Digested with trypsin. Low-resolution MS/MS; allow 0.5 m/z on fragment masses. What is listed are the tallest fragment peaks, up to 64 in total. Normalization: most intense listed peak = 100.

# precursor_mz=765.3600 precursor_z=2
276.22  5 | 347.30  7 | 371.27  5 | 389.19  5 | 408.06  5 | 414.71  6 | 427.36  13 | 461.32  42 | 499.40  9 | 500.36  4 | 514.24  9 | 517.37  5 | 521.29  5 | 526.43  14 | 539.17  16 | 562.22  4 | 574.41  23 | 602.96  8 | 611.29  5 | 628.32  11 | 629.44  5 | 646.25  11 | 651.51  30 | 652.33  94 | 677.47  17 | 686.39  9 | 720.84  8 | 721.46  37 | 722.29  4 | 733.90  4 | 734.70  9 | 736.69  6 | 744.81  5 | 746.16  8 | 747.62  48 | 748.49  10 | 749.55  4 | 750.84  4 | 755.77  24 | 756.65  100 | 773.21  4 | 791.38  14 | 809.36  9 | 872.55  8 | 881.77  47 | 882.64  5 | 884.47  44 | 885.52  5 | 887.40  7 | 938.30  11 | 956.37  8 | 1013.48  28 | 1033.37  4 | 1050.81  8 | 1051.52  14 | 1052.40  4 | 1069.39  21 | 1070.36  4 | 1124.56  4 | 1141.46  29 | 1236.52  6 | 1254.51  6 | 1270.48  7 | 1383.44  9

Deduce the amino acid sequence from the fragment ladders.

The precursor ion at m/z 765.3600 carries charge 2+, so its neutral mass is 1528.705 Da.

y ladder (C-terminus first), start = water + proton (19.018):
y2 276.22: +257.20 = tentatively A + W, or E + K/Q, or R + T, order unknown
y3 347.30: +71.08 = A
y4 461.32: +114.02 = N
y5 574.41: +113.09 = L/I
y6 721.46: +147.05 = F
y7 884.47: +163.01 = Y
y8 1013.48: +129.01 = E
y9 1141.46: +127.98 = K/Q
y10 1270.48: +129.02 = E
Gap from the last y ion to MH+: 259.23 = tentatively C + R, or K/Q + M, order unknown

b series read N-terminus first; origin at a proton (1.007):
b? 389.19: +388.18 = an unassigned stretch
b? 517.37: +128.18 = K/Q
b? 646.25: +128.88 = E
b? 809.36: +163.11 = Y
b? 956.37: +147.01 = F
b? 1069.39: +113.02 = L/I
b? 1254.51: +185.12 = tentatively A + N, or G + K/Q, order unknown
b? 1383.44: +128.93 = E
Gap between the last b ion and the whole peptide (MH+, less water): 128.26 = K/Q

That gives <gap 259.23>E(K/Q)EYFLNAE(K/Q); these steps do not settle the rest. Mass does not tell L from I, so L stands for either.

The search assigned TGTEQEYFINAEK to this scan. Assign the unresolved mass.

259.23 = TGT (calculated 259.117)
Total: 1528.705 Da calculated, 1528.705 Da from the precursor.

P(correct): 0.99
Assigned peaks: y2 at 276.22 | y3 at 347.30 | b4-H2O at 371.27 | b4 at 389.19 | y4 at 461.32 | b5 at 517.37 | y5 at 574.41 | b6-H2O at 628.32 | b6-H2O M+1 at 629.44 | b6 at 646.25 | y11-H2O^2 at 677.47 | y11^2 at 686.39 | y6 at 721.46 | y6 M+1 at 722.29 | p-H2O^2 at 756.65 | b7-H2O at 791.38 | b7 at 809.36 | y7 at 884.47 | y7 M+1 at 885.52 | b8-H2O at 938.30 | b8 at 956.37 | y8 at 1013.48 | b9-H2O at 1051.52 | b9 at 1069.39 | b9 M+1 at 1070.36 | y9-NH3 at 1124.56 | y9 at 1141.46 | b11-H2O at 1236.52 | b11 at 1254.51 | y10 at 1270.48 | b12 at 1383.44